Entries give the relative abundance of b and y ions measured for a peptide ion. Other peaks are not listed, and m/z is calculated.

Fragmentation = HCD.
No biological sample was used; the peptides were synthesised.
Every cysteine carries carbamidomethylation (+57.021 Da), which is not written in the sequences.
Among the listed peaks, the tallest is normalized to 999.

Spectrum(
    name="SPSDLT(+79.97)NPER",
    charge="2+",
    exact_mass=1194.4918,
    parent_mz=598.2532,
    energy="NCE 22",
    peaks=[
    (175.119, 320, "y1"),
    (185.092, 370, "b2"),
    (272.124, 160, "b3"),
    (387.151, 360, "b4"),
    (401.214, 839, "y3"),
    (500.235, 310, "b5"),
    (506.211, 579, "y8 2+"),
    (515.257, 490, "y4"),
    (554.737, 999, "y9 2+"),
    (681.249, 110, "b6"),
    (696.271, 330, "y5"),
    (795.292, 220, "b7"),
    (809.355, 420, "y6"),
    (924.382, 350, "y7"),
    (1011.414, 689, "y8"),
    (1021.387, 120, "b9")
]
)

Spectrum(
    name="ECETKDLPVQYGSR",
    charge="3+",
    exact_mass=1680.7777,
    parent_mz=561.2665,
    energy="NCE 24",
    peaks=[
    (175.119, 20, "y1"),
    (241.622, 60, "y4 2+"),
    (262.151, 20, "y2"),
    (290.081, 90, "b2"),
    (305.651, 120, "y5 2+"),
    (319.172, 300, "y3"),
    (403.711, 569, "y7 2+"),
    (419.123, 20, "b3"),
    (438.692, 30, "b7 2+"),
    (460.253, 20, "y8 2+"),
    (482.236, 859, "y4"),
    (487.218, 140, "b8 2+"),
    (536.753, 60, "b9 2+"),
    (581.814, 70, "y10 2+"),
    (600.782, 50, "b10 2+"),
    (610.294, 999, "y5"),
    (632.338, 150, "y11 2+"),
    (682.314, 20, "b11 2+"),
    (696.859, 270, "y12 2+"),
    (709.363, 210, "y6"),
    (763.293, 40, "b6"),
    (776.875, 30, "y13 2+"),
    (806.416, 240, "y7"),
    (876.377, 150, "b7"),
    (1034.526, 20, "y9"),
    (1072.498, 50, "b9"),
    (1200.557, 10, "b10")
]
)

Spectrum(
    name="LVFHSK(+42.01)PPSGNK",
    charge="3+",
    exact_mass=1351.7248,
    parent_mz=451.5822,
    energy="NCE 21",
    peaks=[
    (147.113, 20, "y1"),
    (213.160, 140, "b2"),
    (300.161, 310, "y6 2+"),
    (318.177, 20, "y3"),
    (377.716, 140, "b6 2+"),
    (405.209, 40, "y4"),
    (426.242, 40, "b7 2+"),
    (497.259, 70, "y9 2+"),
    (502.262, 180, "y5"),
    (570.793, 999, "y10 2+"),
    (599.315, 320, "y6"),
    (620.328, 380, "y11 2+"),
    (754.425, 190, "b6"),
    (856.452, 80, "y8")
]
)

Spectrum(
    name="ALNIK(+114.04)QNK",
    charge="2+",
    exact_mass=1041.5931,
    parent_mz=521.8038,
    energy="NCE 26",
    peaks=[
    (147.113, 170, "y1"),
    (185.128, 500, "b2"),
    (261.156, 320, "y2"),
    (299.171, 579, "b3"),
    (412.255, 190, "b4"),
    (429.743, 470, "y6 2+"),
    (486.285, 190, "y7 2+"),
    (631.352, 669, "y4"),
    (744.436, 390, "y5"),
    (782.452, 250, "b6"),
    (858.479, 999, "y6")
]
)

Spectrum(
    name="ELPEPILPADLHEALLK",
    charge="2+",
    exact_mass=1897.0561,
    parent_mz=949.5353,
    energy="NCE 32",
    peaks=[
    (147.113, 40, "y1"),
    (243.134, 110, "b2"),
    (260.197, 50, "y2"),
    (340.187, 90, "b3"),
    (373.281, 20, "y3"),
    (444.318, 50, "y4"),
    (469.229, 50, "b4"),
    (553.814, 160, "y10 2+"),
    (573.361, 50, "y5"),
    (610.356, 200, "y11 2+"),
    (679.366, 50, "b6"),
    (710.420, 80, "y6"),
    (715.424, 310, "y13 2+"),
    (792.450, 30, "b7"),
    (823.504, 120, "y7"),
    (828.472, 60, "y15 2+"),
    (938.531, 40, "y8"),
    (1009.568, 40, "y9"),
    (1106.620, 999, "y10"),
    (1219.704, 230, "y11"),
    (1332.789, 40, "y12"),
    (1429.841, 290, "y13"),
    (1558.884, 20, "y14"),
    (1655.937, 20, "y15")
]
)

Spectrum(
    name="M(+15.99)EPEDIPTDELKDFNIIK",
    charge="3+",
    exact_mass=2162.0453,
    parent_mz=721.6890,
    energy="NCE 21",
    peaks=[
    (277.085, 317, "b2"),
    (716.888, 95, "y12 2+"),
    (731.292, 32, "b6"),
    (773.430, 48, "y13 2+"),
    (830.943, 32, "y14 2+"),
    (895.465, 32, "y15 2+"),
    (943.991, 999, "y16 2+"),
    (1008.512, 16, "y17 2+")
]
)

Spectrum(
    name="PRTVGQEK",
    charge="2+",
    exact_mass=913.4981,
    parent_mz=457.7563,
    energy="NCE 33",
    peaks=[
    (147.113, 559, "y1"),
    (254.161, 200, "b2"),
    (256.153, 20, "b5 2+"),
    (276.155, 180, "y2"),
    (320.182, 90, "b6 2+"),
    (355.209, 100, "b3"),
    (384.704, 60, "b7 2+"),
    (454.277, 220, "b4"),
    (461.235, 130, "y4"),
    (511.299, 539, "b5"),
    (560.304, 50, "y5"),
    (639.357, 999, "b6"),
    (661.352, 140, "y6"),
    (768.400, 599, "b7"),
    (817.453, 40, "y7")
]
)

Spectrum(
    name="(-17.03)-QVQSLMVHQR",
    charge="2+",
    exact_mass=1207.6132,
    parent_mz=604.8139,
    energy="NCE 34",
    peaks=[
    (175.119, 200, "y1"),
    (211.108, 130, "b2"),
    (303.178, 280, "y2"),
    (335.676, 70, "y5 2+"),
    (339.166, 460, "b3"),
    (392.218, 40, "y6 2+"),
    (426.198, 290, "b4"),
    (435.734, 90, "y7 2+"),
    (440.236, 669, "y3"),
    (499.764, 30, "y8 2+"),
    (539.305, 639, "y4"),
    (670.345, 999, "y5"),
    (783.429, 320, "y6"),
    (870.461, 569, "y7"),
    (906.450, 20, "b8"),
    (998.520, 40, "y8"),
    (1034.509, 10, "b9")
]
)

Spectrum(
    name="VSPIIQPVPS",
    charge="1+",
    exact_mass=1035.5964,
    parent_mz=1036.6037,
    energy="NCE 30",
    peaks=[
    (187.108, 20, "b2"),
    (203.103, 999, "y2"),
    (284.160, 120, "b3"),
    (302.171, 50, "y3"),
    (397.245, 519, "b4"),
    (399.224, 220, "y4"),
    (510.329, 440, "b5"),
    (527.282, 160, "y5"),
    (638.387, 410, "b6"),
    (735.440, 110, "b7"),
    (834.508, 150, "b8"),
    (850.503, 80, "y8")
]
)

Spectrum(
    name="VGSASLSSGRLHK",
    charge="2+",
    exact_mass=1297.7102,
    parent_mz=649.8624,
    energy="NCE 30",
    peaks=[
    (147.113, 189, "y1"),
    (157.097, 158, "b2"),
    (244.129, 189, "b3"),
    (284.172, 147, "y2"),
    (315.166, 84, "b4"),
    (397.256, 32, "y3"),
    (402.198, 63, "b5"),
    (492.783, 158, "y9 2+"),
    (508.280, 21, "b11 2+"),
    (515.282, 32, "b6"),
    (528.301, 147, "y10 2+"),
    (571.817, 294, "y11 2+"),
    (576.810, 358, "b12 2+"),
    (600.328, 421, "y12 2+"),
    (610.378, 179, "y5"),
    (697.410, 315, "y6"),
    (784.442, 999, "y7"),
    (902.469, 74, "b10"),
    (984.559, 558, "y9"),
    (1015.553, 147, "b11"),
    (1055.596, 63, "y10"),
    (1142.628, 63, "y11"),
    (1152.612, 179, "b12"),
    (1199.649, 63, "y12")
]
)

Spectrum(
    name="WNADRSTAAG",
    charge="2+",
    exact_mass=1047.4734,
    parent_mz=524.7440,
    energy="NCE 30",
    peaks=[
    (147.076, 529, "y2"),
    (218.114, 90, "y3"),
    (301.130, 260, "b2"),
    (372.167, 40, "b3"),
    (416.191, 60, "b7 2+"),
    (451.709, 110, "b8 2+"),
    (487.228, 40, "b9 2+"),
    (562.294, 80, "y6"),
    (643.295, 30, "b5"),
    (677.321, 280, "y7"),
    (730.327, 30, "b6"),
    (748.358, 999, "y8"),
    (831.374, 100, "b7"),
    (862.401, 789, "y9"),
    (902.411, 380, "b8")
]
)

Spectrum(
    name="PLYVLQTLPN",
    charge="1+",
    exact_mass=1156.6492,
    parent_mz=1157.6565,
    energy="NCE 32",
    peaks=[
    (211.144, 260, "b2"),
    (230.114, 300, "y2"),
    (343.198, 120, "y3"),
    (374.207, 949, "b3"),
    (473.276, 999, "b4"),
    (586.360, 500, "b5"),
    (714.419, 190, "b6"),
    (815.466, 290, "b7")
]
)

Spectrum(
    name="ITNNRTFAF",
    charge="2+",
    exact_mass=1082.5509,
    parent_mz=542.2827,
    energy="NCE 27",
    peaks=[
    (166.086, 529, "y1"),
    (215.139, 310, "b2"),
    (237.123, 340, "y2"),
    (350.690, 30, "b6 2+"),
    (384.192, 20, "y3"),
    (424.225, 80, "b7 2+"),
    (435.217, 20, "y7 2+"),
    (459.743, 110, "b8 2+"),
    (485.239, 10, "y4"),
    (485.741, 80, "y8 2+"),
    (599.326, 80, "b5"),
    (641.341, 50, "y5"),
    (700.374, 110, "b6"),
    (755.383, 130, "y6"),
    (847.442, 420, "b7"),
    (869.426, 999, "y7"),
    (918.479, 470, "b8"),
    (970.474, 739, "y8")
]
)

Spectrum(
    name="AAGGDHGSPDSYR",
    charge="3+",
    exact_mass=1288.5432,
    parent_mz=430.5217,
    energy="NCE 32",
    peaks=[
    (143.081, 320, "b2"),
    (175.119, 180, "y1"),
    (200.103, 10, "b3"),
    (319.151, 50, "y5 2+"),
    (338.182, 40, "y2"),
    (425.214, 589, "y3"),
    (459.707, 529, "y8 2+"),
    (509.210, 10, "b6"),
    (517.220, 80, "y9 2+"),
    (540.241, 120, "y4"),
    (545.731, 100, "y10 2+"),
    (566.232, 40, "b7"),
    (574.242, 839, "y11 2+"),
    (609.760, 480, "y12 2+"),
    (637.294, 529, "y5"),
    (653.264, 20, "b8"),
    (724.326, 270, "y6"),
    (781.348, 999, "y7"),
    (918.406, 60, "y8")
]
)